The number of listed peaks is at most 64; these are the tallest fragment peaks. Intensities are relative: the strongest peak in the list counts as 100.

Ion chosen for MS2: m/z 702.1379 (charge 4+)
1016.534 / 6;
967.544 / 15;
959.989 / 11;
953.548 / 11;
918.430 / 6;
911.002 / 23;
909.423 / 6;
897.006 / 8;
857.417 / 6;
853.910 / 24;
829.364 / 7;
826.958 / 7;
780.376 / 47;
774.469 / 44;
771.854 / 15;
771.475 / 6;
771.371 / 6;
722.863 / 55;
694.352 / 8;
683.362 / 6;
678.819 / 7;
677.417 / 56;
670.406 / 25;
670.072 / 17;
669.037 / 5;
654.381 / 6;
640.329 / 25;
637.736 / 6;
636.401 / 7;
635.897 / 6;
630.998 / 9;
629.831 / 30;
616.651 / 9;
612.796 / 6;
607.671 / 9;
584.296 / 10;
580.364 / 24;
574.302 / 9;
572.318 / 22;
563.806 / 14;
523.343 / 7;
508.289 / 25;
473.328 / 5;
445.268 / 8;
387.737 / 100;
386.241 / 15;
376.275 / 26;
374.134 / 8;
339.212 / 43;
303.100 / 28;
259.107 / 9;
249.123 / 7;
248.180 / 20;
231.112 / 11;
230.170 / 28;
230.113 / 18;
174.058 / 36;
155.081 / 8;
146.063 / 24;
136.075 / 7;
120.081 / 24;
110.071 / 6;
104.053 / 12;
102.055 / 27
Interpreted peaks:
| m/z | ion |
|---|---|
| 376.28 | y1 +K[TMT6plex] |
| 523.34 | y2 +F |
| 580.36 | y3 +G |
| 677.42 | y4 +P |
| 339.21 | y4^2 |
| 774.47 | y5 +P |
| 387.74 | y5^2 |
| 584.30 | b11^3 |
| 616.65 | b12^3 +P |
| 959.99 | b13^2 +A |
| 640.33 | b13^3 |
| 1016.53 | b14^2 +L |
| 771.48 | b3-H3PO4 |
| 386.24 | b3-H3PO4^2 |
| 826.96 | b11-H3PO4^2 |
| 911.00 | b13-H3PO4^2 |
| 967.54 | b14-H3PO4^2 |
| 155.08 | int(GP) |
| 120.08 | F immonium |
| 230.17 | tag ion |
First choice: [TMT6plex]-DK[TMT6plex]S[Phospho]PDRQSLQGPALPPGFK[TMT6plex]
Match confidence: high, 98%
Calculated monoisotopic mass: 2804.5195 Da; Error: +1.1 ppm; Intensity explained: 44%; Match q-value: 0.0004; Protein match: GPALPP motifs-containing protein 1 isoform X1 (gpalpp1, A0ACD6B7B5); Precursor neutral mass: 2804.522 Da; Order not fixed by the main ion series: D1-G11

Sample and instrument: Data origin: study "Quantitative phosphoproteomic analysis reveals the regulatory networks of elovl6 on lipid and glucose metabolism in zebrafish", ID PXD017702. The origin of the sample is Danio rerio. Protein cleavage by trypsin. Instrument and fragmentation method: Q Exactive Plus, HCD.